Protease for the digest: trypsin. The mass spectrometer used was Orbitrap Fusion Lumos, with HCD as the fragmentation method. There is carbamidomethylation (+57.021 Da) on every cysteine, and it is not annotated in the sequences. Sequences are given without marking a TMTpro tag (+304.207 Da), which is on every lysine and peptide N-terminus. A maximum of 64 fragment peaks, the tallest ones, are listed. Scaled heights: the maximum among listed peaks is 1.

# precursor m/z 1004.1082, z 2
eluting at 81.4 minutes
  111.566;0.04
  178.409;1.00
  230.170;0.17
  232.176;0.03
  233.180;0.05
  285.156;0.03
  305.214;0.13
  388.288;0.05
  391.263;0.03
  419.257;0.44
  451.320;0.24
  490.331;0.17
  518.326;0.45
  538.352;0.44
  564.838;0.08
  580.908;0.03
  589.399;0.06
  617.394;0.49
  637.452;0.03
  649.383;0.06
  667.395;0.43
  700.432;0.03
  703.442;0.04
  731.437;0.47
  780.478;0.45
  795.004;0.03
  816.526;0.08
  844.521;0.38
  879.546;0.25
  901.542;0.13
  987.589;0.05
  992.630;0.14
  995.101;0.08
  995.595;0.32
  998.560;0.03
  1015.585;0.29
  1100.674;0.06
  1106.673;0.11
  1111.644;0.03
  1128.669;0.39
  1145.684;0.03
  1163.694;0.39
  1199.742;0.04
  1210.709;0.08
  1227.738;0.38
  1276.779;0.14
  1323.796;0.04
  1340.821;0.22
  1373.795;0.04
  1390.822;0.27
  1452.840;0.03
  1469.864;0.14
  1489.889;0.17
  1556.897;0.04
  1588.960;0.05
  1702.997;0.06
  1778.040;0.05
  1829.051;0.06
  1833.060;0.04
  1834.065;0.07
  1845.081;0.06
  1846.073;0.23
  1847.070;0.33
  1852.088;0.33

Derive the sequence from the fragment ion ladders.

The precursor sits at m/z 1004.1082 with charge 2+, so the neutral mass is 2006.202 Da.

y ions read from the C-terminal end; the starting point is water plus a proton (19.018):
y1 451.320: +432.302 = K(+304.21)
y2 538.352: +87.032 = S
y3 667.395: +129.043 = E
y4 780.478: +113.083 = L/I
y5 879.546: +99.068 = V
y6 992.630: +113.084 = L/I
y7 1106.673: +114.043 = N
y8 1163.694: +57.021 = G
y9 1276.779: +113.085 = L/I
y10 1390.822: +114.043 = N
y11 1489.889: +99.067 = V
y12 1588.960: +99.071 = V
MH+ minus the last y ion: 418.25 = N with the terminal +304.21

Start at 1.007 (a proton) and follow the b series from the N-terminus:
b1 419.257: +418.250 = N with the terminal +304.21
b2 518.326: +99.069 = V
b3 617.394: +99.068 = V
b4 731.437: +114.043 = N
b5 844.521: +113.084 = L/I
b6 901.542: +57.021 = G
b7 1015.585: +114.043 = N
b8 1128.669: +113.084 = L/I
b9 1227.738: +99.069 = V
b10 1340.821: +113.083 = L/I
b11 1469.864: +129.043 = E
b12 1556.897: +87.033 = S
Interval from the last b ion to the full peptide (MH+ less H2O): 432.30 = K(+304.21)

This spectrum was matched to NVVNLGNLVIESK, which has a computed mass of 2006.202 Da. The masses do not tell L from I, so that choice is not read from the ladders.

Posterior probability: 0.99
Peak annotations:
* 285.16 = int NLG
* 305.21 = whole tag
* 391.26 = a1+
* 419.26 = b1+
* 451.32 = y1+
* 490.33 = a2+
* 518.33 = b2+
* 538.35 = y2+
* 589.40 = a3+
* 617.39 = b3+
* 649.38 = y3-H2O+
* 667.40 = y3+
* 703.44 = a4+
* 731.44 = b4+
* 780.48 = y4+
* 816.53 = a5+
* 844.52 = b5+
* 879.55 = y5+
* 901.54 = b6+
* 987.59 = a7+
* 992.63 = y6+
* 995.10 = precursor-H2O++
* 995.60 = precursor-NH3++
* 998.56 = b7-NH3+
* 1015.59 = b7+
* 1100.67 = a8+
* 1106.67 = y7+
* 1111.64 = b8-NH3+
* 1128.67 = b8+
* 1145.68 = y8-H2O+
* 1163.69 = y8+
* 1199.74 = a9+
* 1210.71 = b9-NH3+
* 1227.74 = b9+
* 1276.78 = y9+
* 1323.80 = b10-NH3+
* 1340.82 = b10+
* 1373.80 = y10-NH3+
* 1390.82 = y10+
* 1452.84 = b11-NH3+
* 1469.86 = b11+
* 1489.89 = y11+
* 1556.90 = b12+
* 1588.96 = y12+